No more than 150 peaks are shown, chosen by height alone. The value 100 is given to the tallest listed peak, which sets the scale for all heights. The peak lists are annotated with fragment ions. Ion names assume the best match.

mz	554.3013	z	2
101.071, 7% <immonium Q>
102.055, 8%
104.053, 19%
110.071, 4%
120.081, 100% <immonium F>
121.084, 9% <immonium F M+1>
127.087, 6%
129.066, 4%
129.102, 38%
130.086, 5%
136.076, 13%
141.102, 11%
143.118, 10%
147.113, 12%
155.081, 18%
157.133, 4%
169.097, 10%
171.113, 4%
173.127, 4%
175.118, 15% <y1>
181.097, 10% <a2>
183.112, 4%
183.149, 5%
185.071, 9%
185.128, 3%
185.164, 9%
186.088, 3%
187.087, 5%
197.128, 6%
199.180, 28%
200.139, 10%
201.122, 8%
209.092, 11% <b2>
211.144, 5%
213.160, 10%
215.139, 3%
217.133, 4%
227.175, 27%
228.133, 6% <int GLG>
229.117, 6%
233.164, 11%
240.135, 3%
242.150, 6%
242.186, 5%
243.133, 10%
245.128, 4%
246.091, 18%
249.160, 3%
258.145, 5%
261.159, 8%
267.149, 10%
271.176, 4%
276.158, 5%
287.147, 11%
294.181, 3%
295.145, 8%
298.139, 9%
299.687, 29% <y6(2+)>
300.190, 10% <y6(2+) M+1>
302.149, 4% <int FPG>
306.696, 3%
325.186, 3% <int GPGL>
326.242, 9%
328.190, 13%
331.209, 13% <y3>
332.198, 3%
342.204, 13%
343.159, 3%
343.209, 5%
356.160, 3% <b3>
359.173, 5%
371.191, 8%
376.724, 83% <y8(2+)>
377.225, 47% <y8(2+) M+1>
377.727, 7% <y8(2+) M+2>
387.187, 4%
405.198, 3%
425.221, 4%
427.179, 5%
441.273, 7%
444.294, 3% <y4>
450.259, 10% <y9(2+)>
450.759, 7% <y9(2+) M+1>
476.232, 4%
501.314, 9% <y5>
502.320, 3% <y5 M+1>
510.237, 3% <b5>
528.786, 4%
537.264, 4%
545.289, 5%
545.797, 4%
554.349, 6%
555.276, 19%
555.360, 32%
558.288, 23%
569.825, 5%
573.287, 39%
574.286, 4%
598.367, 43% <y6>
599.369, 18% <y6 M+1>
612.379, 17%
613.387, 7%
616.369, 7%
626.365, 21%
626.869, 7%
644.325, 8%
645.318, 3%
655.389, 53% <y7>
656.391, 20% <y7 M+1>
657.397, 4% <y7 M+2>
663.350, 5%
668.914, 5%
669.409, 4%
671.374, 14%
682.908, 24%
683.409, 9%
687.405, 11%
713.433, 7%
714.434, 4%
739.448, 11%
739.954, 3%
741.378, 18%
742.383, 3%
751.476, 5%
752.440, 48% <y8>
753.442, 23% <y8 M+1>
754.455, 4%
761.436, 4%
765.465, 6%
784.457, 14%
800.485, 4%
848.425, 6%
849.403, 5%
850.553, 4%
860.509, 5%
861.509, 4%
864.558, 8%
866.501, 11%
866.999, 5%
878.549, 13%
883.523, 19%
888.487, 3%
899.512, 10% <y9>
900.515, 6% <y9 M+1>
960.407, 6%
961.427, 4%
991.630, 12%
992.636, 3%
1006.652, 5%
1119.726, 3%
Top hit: (-17.03)-QPFPGPGLGVR
Reliability: 99%
Formula: C52H78N14O13
Calculated monoisotopic mass: 1106.5873 Da
Error: +0.7 ppm
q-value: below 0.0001

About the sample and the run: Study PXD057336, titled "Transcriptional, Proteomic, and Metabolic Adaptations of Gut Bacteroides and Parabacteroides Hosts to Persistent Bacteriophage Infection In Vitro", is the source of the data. The proteins had been digested by trypsin. Run on Orbitrap Exploris 480, fragmented with HCD.